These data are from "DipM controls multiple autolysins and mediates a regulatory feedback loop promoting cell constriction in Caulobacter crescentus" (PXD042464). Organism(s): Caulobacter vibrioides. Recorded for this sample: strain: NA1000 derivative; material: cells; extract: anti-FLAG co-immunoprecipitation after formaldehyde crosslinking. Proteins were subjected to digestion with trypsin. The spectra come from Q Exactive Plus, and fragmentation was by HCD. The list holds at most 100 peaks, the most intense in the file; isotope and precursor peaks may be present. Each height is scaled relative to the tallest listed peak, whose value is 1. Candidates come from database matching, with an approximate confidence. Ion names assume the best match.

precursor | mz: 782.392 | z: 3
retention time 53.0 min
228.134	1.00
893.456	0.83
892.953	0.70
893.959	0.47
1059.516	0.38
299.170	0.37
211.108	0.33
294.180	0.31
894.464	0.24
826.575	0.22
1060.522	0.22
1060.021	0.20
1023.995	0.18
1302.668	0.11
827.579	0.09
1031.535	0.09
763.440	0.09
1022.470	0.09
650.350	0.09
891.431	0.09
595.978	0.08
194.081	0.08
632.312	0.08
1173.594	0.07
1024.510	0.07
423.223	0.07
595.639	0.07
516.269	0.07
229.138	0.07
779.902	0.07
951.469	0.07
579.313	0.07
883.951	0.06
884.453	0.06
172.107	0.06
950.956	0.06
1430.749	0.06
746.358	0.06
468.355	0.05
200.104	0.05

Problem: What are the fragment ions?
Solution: y2 (294.180), y3 (423.223), y5 (579.313), y6 (650.350), y7 (763.440), y9 (1031.535), y9++ (516.269), y11 (1173.594), y12 (1302.668), y13 (1430.749), y15++ (779.902), y17++ (892.953), y19++ (1023.995), y20++ (1059.516), b2 (228.134), b3 (299.170), y17-H2O++ (883.951), b2-NH3 (211.108), int QA-CO (172.107), int QA (200.104), b2 iso1 (229.138), y17-H2O++ iso1 (884.453), y17++ iso1 (893.456), y17++ iso2 (893.959), y17++ iso3 (894.464), y20++ iso1 (1060.021), y20++ iso2 (1060.522)

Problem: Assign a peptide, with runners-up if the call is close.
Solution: VQAFDPEGAKEAAHMLAGVEFK (confident, 99%)

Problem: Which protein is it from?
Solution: UDP-glucose 6-dehydrogenase (CCNA_02465, A0A0H3C9U8), residues 350 to 371; it is shared, with other genes numbering 1.

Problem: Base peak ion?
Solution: m/z 228.134 is b2: the first 2 residues (VQ), charge 1+.

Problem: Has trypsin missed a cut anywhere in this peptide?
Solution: Cleavage was missed after K10, for a total of 1.

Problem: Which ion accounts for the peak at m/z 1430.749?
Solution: m/z 1430.749 is y13: the last 13 residues (KEAAHMLAGVEFK), charge 1+.